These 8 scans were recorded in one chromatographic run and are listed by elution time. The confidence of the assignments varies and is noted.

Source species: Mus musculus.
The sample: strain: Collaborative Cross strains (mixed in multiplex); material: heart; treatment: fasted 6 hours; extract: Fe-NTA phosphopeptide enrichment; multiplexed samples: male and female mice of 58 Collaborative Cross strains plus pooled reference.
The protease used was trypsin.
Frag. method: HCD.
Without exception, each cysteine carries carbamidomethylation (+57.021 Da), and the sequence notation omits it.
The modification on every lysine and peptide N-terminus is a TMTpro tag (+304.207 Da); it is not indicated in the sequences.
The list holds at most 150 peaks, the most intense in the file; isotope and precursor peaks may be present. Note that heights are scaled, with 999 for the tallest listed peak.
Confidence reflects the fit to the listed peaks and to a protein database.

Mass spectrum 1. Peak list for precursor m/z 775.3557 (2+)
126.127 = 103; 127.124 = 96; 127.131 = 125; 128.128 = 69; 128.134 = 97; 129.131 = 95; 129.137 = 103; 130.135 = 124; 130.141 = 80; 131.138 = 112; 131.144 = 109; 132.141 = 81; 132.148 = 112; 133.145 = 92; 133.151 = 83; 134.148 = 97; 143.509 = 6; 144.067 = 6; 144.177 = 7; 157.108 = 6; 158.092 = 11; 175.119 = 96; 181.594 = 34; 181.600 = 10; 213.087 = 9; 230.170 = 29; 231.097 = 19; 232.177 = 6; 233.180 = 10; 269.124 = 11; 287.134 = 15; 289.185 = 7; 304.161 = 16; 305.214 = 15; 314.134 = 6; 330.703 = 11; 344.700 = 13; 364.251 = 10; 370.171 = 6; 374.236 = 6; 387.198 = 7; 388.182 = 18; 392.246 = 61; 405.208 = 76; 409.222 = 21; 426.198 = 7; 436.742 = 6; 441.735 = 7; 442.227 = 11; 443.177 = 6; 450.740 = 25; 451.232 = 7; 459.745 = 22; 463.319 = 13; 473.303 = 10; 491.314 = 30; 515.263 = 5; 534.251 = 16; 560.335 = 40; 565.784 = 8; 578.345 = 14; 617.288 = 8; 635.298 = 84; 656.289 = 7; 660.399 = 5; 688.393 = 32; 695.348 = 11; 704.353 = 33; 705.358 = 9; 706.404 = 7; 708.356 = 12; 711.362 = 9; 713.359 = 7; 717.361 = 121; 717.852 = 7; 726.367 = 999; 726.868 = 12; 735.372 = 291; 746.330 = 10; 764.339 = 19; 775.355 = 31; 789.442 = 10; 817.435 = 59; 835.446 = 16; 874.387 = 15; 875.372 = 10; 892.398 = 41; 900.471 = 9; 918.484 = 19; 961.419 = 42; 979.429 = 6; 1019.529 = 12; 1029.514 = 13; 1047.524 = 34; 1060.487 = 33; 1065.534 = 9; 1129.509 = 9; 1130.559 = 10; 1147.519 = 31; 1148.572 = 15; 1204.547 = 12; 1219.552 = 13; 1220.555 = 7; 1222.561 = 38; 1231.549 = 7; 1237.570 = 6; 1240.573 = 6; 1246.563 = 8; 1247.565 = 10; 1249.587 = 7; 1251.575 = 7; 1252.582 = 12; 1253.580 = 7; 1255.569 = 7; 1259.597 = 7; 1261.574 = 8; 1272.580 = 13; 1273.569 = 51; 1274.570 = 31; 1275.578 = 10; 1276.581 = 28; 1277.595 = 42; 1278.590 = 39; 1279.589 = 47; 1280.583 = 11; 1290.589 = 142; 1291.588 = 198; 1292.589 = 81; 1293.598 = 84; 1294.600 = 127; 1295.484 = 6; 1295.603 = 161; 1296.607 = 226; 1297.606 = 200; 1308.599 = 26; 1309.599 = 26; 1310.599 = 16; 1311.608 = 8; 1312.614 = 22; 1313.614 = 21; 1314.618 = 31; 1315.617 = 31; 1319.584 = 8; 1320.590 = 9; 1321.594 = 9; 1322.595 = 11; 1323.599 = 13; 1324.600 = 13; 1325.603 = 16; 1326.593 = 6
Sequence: SVS[Phospho]QETETER (prob. 0.99)
Ion assignments:
ion	m/z
y1	175.119
y2	304.161
y3	405.208
y4	534.251
y5	635.298
y6	764.339
y7	892.398
b1	392.246
b2	491.314
y1-H2O	157.108
y1-NH3	158.092
y2-NH3	287.134
y3-H2O	387.198
y3-NH3	388.182
y5-H2O	617.288
y6-H2O	746.330
y7-H2O	874.387
y7-NH3	875.372
y8-H3PO4	961.419
y9-H3PO4	1060.487
b2-H2O	473.303
b3-H3PO4	560.335
b4-H3PO4	688.393
b5-H3PO4	817.435
b6-H3PO4	918.484
b7-H3PO4	1047.524
b8-H3PO4	1148.572
a1	364.251
a2	463.319
precursor-H3PO4++	726.367
precursor++	775.355
internal ET-H2O	213.087
internal ET	231.097
intact tag	305.214
reporter	126.127
reporter	127.124
reporter	127.131
reporter	128.128
reporter	128.134
reporter	129.131
reporter	129.137
reporter	130.135
reporter	130.141
reporter	131.138
reporter	131.144
reporter	132.141
reporter	132.148
reporter	133.145
reporter	133.151
reporter	134.148
precursor-H3PO4++ M+1	726.868

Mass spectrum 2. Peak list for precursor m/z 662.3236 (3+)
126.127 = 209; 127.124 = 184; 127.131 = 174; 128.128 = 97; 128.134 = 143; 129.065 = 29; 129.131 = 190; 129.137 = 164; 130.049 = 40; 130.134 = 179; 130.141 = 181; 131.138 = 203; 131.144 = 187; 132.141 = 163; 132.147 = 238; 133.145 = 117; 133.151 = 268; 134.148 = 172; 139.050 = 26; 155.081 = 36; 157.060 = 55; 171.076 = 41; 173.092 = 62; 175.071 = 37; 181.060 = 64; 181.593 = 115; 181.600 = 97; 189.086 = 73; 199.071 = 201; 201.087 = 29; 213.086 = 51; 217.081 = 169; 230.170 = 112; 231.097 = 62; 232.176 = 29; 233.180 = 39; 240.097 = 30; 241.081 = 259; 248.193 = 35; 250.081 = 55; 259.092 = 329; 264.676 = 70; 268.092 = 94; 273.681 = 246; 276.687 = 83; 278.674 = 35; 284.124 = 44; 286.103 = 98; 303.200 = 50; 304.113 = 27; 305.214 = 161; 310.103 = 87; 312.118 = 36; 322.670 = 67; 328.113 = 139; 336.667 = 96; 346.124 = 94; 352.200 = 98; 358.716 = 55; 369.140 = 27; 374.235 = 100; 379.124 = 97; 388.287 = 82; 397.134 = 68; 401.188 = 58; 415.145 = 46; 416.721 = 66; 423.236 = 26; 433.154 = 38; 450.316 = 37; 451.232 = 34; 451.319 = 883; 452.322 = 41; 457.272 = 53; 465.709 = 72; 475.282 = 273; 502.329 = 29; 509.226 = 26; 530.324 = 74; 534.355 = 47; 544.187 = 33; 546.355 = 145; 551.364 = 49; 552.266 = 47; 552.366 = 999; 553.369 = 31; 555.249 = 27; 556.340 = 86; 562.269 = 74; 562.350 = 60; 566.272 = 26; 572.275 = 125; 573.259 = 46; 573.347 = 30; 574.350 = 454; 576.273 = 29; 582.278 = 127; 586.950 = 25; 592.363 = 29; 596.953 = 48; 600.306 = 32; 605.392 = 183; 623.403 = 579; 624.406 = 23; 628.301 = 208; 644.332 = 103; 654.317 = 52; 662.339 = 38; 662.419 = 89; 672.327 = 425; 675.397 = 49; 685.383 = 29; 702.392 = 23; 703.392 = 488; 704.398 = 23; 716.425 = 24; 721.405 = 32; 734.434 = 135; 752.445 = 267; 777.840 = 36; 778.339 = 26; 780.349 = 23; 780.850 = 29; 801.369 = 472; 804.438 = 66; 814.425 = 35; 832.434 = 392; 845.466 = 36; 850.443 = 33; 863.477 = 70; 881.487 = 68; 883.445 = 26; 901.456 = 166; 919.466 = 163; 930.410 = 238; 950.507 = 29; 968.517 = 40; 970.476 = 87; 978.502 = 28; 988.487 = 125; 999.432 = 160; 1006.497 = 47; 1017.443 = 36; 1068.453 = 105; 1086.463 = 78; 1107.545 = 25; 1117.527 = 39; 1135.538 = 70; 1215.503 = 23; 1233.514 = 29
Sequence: S[Phospho]TVEESSEEATK (prob. 0.95)
Ion assignments:
ion	m/z
y1	451.319
y2	552.366
y2++	276.687
y3	623.403
y4	752.445
y5	881.487
y6	968.517
b2	573.259
b3	672.327
b4	801.369
b5	930.410
b6	1017.443
b8	1233.514
y2-H2O	534.355
y3-H2O	605.392
y3-H2O++	303.200
y4-H2O	734.434
y5-H2O	863.477
y6-H2O	950.507
b2-H3PO4	475.282
b2-H2O	555.249
b3-H3PO4	574.350
b3-H2O	654.317
b4-H3PO4	703.392
b5-H3PO4	832.434
b6-H3PO4	919.466
b6-H2O	999.432
b7-H3PO4	1006.497
b7-H2O	1086.463
b8-H3PO4	1135.538
b8-H2O	1215.503
a3	644.332
internal AT-H2O	155.081
internal SS-H2O	157.060
internal AT	173.092
internal SS	175.071
internal ES-CO	189.086
internal ES-H2O	199.071
internal EA	201.087
internal ES	217.081
internal EE-CO	231.097
internal EE-H2O	241.081
internal EE	259.092
internal ESS-H2O	286.103
internal ESS	304.113
internal EES-H2O	328.113
internal EES	346.124
internal EESS	433.154
intact tag	305.214
reporter	126.127
reporter	127.124
reporter	127.131
reporter	128.128
reporter	128.134
reporter	129.131
reporter	129.137
reporter	130.134
reporter	130.141
reporter	131.138
reporter	131.144
reporter	132.141
reporter	132.147
reporter	133.145
reporter	133.151
reporter	134.148
y1 M+1	452.322
y2 M+1	553.369
y3 M+1	624.406
b4-H3PO4 M+1	704.398

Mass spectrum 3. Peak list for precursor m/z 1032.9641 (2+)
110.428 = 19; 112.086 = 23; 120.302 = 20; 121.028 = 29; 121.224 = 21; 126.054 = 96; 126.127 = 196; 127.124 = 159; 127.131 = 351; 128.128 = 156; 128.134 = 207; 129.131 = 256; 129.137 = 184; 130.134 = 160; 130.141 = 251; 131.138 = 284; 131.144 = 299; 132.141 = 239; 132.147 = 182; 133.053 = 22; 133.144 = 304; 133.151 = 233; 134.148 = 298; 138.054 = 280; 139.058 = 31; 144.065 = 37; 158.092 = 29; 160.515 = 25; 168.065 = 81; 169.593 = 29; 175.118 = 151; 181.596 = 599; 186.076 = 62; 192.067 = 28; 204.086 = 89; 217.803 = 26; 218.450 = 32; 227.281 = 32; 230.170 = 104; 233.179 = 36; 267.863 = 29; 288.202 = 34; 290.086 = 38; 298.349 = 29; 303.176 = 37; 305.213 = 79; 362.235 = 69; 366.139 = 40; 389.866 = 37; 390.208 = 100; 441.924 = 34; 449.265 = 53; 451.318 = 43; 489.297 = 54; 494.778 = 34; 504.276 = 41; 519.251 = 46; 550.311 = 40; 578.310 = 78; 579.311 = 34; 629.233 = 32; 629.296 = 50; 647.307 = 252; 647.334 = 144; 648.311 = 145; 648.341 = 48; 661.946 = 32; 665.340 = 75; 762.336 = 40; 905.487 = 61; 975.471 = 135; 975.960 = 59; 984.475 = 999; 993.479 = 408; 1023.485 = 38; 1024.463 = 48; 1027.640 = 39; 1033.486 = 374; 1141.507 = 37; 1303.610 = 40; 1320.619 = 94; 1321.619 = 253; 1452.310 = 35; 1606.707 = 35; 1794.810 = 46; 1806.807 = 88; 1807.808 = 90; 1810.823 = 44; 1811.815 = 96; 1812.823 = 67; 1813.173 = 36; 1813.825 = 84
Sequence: GSESPNS[Phospho]FLDQESQR (prob. 0.55) / GSES[Phospho]PNSFLDQESQR (prob. 0.45)
Ion assignments (top candidate):
ion	m/z
y1	175.118
y2	303.176
y3	390.208
y4	519.251
y5	647.307
y6	762.336
b1	362.235
b2	449.265
b3	578.310
b4	665.340
y1-NH3	158.092
y5-H2O	629.296
b4-H2O	647.334
a3	550.311
R-NH3 immonium	112.086
intact tag	305.213
reporter	126.127
reporter	127.124
reporter	127.131
reporter	128.128
reporter	128.134
reporter	129.131
reporter	129.137
reporter	130.134
reporter	130.141
reporter	131.138
reporter	131.144
reporter	132.141
reporter	132.147
reporter	133.144
reporter	133.151
reporter	134.148
b3 M+1	579.311
y5 M+1	648.311
b4-H2O M+1	648.341

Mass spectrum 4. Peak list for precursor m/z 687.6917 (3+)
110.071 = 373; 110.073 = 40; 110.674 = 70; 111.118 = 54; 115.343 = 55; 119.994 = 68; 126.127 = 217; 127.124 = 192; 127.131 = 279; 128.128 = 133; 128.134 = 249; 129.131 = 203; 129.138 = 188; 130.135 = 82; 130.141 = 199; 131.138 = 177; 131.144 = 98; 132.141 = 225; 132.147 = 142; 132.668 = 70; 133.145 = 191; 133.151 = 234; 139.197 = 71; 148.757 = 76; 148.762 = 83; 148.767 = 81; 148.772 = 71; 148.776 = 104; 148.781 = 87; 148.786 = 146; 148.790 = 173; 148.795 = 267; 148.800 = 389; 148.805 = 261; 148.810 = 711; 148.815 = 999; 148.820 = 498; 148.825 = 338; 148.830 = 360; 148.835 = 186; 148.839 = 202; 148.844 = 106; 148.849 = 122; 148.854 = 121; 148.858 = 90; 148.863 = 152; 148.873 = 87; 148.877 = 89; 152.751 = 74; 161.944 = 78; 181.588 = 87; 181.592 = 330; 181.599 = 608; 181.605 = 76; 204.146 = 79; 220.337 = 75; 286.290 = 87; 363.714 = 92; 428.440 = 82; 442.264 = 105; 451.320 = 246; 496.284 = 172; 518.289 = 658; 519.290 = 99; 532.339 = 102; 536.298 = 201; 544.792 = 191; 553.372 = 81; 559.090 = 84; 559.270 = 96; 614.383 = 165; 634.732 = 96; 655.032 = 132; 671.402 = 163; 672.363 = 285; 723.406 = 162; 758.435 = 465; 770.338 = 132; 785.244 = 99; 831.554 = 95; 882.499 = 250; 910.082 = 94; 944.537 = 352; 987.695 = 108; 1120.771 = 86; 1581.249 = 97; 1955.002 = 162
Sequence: SGS[Phospho]PGPLHSVSGYK (prob. 0.95)
Ion assignments:
ion	m/z
y1	451.320
y2	614.383
y3	671.402
y4	758.435
y6	944.537
y11++	723.406
b5	770.338
b8++	559.270
b3-H3PO4	518.289
b5-H3PO4	672.363
b7-H3PO4	882.499
precursor-H3PO4+++	655.032
H immonium	110.071
reporter	126.127
reporter	127.124
reporter	127.131
reporter	128.128
reporter	128.134
reporter	129.131
reporter	129.138
reporter	130.135
reporter	130.141
reporter	131.138
reporter	131.144
reporter	132.141
reporter	132.147
reporter	133.145
reporter	133.151
b3-H3PO4 M+1	519.290

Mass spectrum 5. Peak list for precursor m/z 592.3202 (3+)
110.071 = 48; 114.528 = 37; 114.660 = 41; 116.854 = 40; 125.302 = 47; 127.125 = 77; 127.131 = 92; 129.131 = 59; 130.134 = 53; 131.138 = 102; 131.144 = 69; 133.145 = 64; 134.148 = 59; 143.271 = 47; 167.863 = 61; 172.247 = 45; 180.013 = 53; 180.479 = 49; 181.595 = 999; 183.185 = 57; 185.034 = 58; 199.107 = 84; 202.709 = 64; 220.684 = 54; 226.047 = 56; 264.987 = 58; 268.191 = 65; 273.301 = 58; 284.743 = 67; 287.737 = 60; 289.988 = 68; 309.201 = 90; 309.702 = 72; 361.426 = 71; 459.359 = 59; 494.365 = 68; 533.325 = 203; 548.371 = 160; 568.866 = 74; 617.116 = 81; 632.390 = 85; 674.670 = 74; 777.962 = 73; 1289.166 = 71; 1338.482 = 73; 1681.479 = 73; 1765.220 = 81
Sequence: LDVTTPES[Phospho]PK (prob. 0.80) / LDVTT[Phospho]PESPK (prob. 0.05)
Ion assignments (top candidate):
ion	m/z
y2	548.371
b2	533.325
b3	632.390
y3-H3PO4++	309.201
reporter	127.125
reporter	127.131
reporter	129.131
reporter	130.134
reporter	131.138
reporter	131.144
reporter	133.145
reporter	134.148
y3-H3PO4++ M+1	309.702

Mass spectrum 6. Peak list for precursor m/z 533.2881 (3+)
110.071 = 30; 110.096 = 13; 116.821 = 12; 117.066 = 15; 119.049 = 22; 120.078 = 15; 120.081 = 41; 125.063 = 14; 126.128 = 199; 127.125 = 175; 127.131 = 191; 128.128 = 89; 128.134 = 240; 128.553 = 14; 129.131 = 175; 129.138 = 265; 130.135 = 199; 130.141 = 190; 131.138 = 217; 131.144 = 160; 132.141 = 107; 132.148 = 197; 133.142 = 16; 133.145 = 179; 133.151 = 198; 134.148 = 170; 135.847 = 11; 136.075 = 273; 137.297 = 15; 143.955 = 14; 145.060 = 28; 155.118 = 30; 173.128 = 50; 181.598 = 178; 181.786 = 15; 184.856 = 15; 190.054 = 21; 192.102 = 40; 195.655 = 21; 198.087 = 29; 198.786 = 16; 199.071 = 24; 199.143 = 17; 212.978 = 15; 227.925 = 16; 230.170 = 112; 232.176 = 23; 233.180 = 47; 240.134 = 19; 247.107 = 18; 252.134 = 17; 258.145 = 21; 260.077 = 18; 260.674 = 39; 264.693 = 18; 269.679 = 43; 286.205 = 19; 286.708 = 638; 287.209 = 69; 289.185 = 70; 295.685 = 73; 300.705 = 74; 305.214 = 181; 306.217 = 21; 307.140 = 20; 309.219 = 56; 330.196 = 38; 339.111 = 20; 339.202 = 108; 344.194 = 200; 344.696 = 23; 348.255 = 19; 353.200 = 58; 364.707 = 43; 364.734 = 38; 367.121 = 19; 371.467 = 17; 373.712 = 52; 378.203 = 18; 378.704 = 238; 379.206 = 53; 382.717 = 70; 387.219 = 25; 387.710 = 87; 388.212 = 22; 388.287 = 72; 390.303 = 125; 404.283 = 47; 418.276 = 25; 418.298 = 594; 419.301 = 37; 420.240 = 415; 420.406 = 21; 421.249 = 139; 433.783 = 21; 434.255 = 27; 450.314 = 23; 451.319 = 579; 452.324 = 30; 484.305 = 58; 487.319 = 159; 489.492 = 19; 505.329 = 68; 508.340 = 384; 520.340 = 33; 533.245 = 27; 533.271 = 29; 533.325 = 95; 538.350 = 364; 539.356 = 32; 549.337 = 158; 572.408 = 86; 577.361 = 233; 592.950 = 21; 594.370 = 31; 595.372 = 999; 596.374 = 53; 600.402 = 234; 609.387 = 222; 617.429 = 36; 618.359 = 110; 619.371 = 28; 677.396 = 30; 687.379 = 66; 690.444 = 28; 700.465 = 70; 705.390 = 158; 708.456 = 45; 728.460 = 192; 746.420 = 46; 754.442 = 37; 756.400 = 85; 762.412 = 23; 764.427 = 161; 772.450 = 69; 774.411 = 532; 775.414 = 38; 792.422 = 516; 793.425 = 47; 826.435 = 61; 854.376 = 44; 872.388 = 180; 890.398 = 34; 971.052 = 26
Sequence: LMS[Phospho]SSLGSK (prob. 0.85) / LMSS[Phospho]SLGSK (prob. 0.15)
Ion assignments (top candidate):
ion	m/z
y1	451.319
y2	538.350
y2++	269.679
y3	595.372
y4	708.456
b1	418.298
b2	549.337
b5	890.398
y2-H2O	520.340
y2-H2O++	260.674
y3-H2O	577.361
y3-H2O++	289.185
y4-H2O	690.444
b3-H3PO4	618.359
b4-H3PO4	705.390
b5-H3PO4	792.422
b5-H2O	872.388
a1	390.303
internal SLG-H2O	240.134
internal SLG	258.145
intact tag	305.214
reporter	126.128
reporter	127.125
reporter	127.131
reporter	128.128
reporter	128.134
reporter	129.131
reporter	129.138
reporter	130.135
reporter	130.141
reporter	131.138
reporter	131.144
reporter	132.141
reporter	132.148
reporter	133.142
reporter	133.145
reporter	133.151
reporter	134.148
intact tag M+1	306.217
b1 M+1	419.301
y1 M+1	452.324
y2 M+1	539.356
y3 M+1	596.374
b5-H3PO4 M+1	793.425

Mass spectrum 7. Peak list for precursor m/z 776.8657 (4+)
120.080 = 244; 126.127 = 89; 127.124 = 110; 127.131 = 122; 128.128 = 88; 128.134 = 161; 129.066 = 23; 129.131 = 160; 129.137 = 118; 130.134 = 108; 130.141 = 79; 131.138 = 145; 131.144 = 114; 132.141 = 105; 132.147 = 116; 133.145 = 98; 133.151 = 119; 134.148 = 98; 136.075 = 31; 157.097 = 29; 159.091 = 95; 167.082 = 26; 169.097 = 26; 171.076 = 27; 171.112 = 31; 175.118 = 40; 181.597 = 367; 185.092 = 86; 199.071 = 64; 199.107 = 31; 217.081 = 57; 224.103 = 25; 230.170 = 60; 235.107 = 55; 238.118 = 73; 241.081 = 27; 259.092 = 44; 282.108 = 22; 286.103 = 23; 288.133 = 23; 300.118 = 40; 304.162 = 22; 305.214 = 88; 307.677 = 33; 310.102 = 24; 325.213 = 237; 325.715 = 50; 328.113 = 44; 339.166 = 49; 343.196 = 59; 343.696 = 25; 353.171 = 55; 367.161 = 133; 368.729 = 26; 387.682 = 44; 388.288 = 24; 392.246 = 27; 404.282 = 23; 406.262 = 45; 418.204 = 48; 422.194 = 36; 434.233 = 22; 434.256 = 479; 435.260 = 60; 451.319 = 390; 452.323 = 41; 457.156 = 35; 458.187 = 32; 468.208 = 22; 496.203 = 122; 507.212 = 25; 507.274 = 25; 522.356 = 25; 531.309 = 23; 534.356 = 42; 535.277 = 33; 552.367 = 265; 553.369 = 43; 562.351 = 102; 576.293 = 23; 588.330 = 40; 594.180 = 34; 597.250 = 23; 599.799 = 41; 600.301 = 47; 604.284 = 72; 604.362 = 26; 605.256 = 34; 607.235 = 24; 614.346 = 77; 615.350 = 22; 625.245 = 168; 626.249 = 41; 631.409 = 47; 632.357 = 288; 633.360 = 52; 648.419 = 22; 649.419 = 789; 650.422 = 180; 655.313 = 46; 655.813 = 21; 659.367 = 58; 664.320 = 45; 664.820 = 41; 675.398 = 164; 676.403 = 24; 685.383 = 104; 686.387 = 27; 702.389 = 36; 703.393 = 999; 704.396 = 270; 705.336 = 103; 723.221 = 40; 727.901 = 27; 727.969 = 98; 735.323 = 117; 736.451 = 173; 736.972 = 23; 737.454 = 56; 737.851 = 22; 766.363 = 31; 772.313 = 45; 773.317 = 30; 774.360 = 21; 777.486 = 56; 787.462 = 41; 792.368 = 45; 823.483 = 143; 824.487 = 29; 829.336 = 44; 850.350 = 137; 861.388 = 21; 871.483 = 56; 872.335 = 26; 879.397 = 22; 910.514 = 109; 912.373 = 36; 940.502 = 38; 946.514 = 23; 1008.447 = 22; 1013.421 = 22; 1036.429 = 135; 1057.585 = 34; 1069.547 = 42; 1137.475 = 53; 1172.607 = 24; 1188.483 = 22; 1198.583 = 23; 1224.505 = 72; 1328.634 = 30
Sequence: EPTAPAS[Phospho]EEEFGTTTDFSSSPTK (prob. 0.99)
Ion assignments:
ion	m/z
y1	451.319
y2	552.367
y3	649.419
y3++	325.213
y4	736.451
y4++	368.729
y5	823.483
y6	910.514
y7	1057.585
y8	1172.607
b1	434.256
b2	531.309
b3	632.357
b4	703.393
b6	871.483
y2-H2O	534.356
y3-H2O	631.409
b3-H2O	614.346
b4-H2O	685.383
b7-H3PO4	940.502
b8-H3PO4	1069.547
b9-H3PO4	1198.583
a1	406.262
a3	604.362
a4	675.398
internal SP-CO	157.097
internal SP-H2O	167.082
internal AP	169.097
internal PT-CO	171.112
internal SP	185.092
internal TD-H2O	199.071
internal PT	199.107
internal TD	217.081
internal FS	235.107
internal EE-H2O	241.081
internal EE	259.092
internal PAS[Phospho]EE	594.180
internal PAS[Phospho]EEE	723.221
F immonium	120.080
intact tag	305.214
reporter	126.127
reporter	127.124
reporter	127.131
reporter	128.128
reporter	128.134
reporter	129.131
reporter	129.137
reporter	130.134
reporter	130.141
reporter	131.138
reporter	131.144
reporter	132.141
reporter	132.147
reporter	133.145
reporter	133.151
reporter	134.148
y3++ M+1	325.715
b1 M+1	435.260
y1 M+1	452.323
y2 M+1	553.369
b3-H2O M+1	615.350
b3 M+1	633.360
y3 M+1	650.422
a4 M+1	676.403
b4-H2O M+1	686.387
b4 M+1	704.396
y4 M+1	737.454
y5 M+1	824.487

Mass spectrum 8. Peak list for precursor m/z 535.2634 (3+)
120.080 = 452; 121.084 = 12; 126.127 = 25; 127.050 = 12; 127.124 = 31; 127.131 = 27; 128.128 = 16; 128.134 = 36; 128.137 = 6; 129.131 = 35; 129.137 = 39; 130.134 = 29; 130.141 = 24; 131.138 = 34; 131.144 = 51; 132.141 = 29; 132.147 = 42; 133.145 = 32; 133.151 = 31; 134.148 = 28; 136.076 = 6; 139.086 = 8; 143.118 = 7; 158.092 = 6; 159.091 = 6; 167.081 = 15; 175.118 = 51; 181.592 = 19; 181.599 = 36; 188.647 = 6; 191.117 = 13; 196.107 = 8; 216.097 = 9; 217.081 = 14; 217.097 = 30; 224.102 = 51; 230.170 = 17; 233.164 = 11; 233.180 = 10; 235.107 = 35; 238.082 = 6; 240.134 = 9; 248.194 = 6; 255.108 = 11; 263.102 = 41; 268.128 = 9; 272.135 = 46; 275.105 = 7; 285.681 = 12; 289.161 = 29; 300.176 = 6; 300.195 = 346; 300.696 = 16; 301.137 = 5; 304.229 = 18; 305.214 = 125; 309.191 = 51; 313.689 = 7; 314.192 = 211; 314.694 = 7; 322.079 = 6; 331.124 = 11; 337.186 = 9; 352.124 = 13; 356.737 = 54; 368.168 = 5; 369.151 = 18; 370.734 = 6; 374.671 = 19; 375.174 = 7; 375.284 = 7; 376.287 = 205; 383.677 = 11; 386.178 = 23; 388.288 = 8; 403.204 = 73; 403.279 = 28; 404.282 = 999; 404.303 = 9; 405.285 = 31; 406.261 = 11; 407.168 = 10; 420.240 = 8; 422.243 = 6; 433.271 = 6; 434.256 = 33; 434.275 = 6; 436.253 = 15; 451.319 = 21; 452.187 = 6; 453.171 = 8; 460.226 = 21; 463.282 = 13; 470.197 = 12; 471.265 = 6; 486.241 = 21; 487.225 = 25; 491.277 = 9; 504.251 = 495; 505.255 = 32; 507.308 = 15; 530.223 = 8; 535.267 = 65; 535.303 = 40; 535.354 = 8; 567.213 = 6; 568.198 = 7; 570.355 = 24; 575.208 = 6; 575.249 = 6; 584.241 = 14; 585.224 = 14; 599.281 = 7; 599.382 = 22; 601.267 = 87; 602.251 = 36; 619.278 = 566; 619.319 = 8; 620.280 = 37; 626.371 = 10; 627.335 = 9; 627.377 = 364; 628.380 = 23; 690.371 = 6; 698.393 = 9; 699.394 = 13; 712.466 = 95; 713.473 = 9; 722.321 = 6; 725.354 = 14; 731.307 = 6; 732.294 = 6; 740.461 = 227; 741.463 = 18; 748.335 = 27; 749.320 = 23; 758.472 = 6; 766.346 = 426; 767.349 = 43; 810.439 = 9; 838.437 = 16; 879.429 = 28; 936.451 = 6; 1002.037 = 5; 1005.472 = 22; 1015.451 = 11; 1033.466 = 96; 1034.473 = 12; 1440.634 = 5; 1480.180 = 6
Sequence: VPS[Phospho]GLFDTNNR (prob. 0.99)
Ion assignments:
ion	m/z
y1	175.118
y2	289.161
y3	403.204
y4	504.251
y5	619.278
y6	766.346
y6++	383.677
y7	879.429
y8	936.451
b1	404.282
b4	725.354
b5	838.437
y1-NH3	158.092
y2-NH3	272.135
y3-NH3	386.178
y4-H2O	486.241
y4-NH3	487.225
y5-H2O	601.267
y5-NH3	602.251
y5-H2O++	301.137
y6-H2O	748.335
y6-NH3	749.320
y6-H2O++	374.671
y9-H3PO4	1005.472
b3-H3PO4	570.355
b4-H3PO4	627.377
b5-H3PO4	740.461
a1	376.287
a5	810.439
precursor+++	535.267
internal TN	216.097
internal DT	217.081
internal FD-CO	235.107
internal FD	263.102
internal PS[Phospho]G	322.079
internal DTN	331.124
F immonium	120.080
intact tag	305.214
reporter	126.127
reporter	127.124
reporter	127.131
reporter	128.128
reporter	128.134
reporter	128.137
reporter	129.131
reporter	129.137
reporter	130.134
reporter	130.141
reporter	131.138
reporter	131.144
reporter	132.141
reporter	132.147
reporter	133.145
reporter	133.151
reporter	134.148
F immonium M+1	121.084
y6-H2O++ M+1	375.174
b1 M+1	405.285
y4 M+1	505.255
y5 M+1	620.280
b4-H3PO4 M+1	628.380
b5-H3PO4 M+1	741.463
y6 M+1	767.349